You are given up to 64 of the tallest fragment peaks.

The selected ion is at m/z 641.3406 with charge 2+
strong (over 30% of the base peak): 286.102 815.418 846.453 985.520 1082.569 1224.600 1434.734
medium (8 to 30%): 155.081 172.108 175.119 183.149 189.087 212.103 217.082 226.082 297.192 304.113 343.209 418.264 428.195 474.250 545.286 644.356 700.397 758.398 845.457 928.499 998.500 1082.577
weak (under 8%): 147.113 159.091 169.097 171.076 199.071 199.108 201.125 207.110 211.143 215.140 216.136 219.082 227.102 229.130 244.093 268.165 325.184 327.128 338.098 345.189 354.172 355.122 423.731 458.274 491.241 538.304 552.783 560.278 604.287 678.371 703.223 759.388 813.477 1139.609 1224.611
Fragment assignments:
y3: 343.209
y4: 474.250
y5: 545.286
y6: 644.356
y7: 758.398
y8: 815.418
y9: 928.499
y10: 985.520
y11: 1082.577
y12: 1139.609
b5: 354.172
a3: 172.108
internal GPG: 212.103
internal PGL: 268.165
internal GPGL: 325.184
Candidates, best first: {"AAGPGLGNVAMGPR[+14.0157]": "50%"}
Neutral mass: 1280.667 Da

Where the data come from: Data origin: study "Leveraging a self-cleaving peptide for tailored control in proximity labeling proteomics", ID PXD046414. Derived from Homo sapiens. Experimental condition: material: cells; extract: streptavidin pull-down of biotinylated proteins. Cleaved with trypsin. Instrument for these spectra: Q Exactive HF. Fragment peaks have been charge-reduced to 1+ wherever their charge could be determined.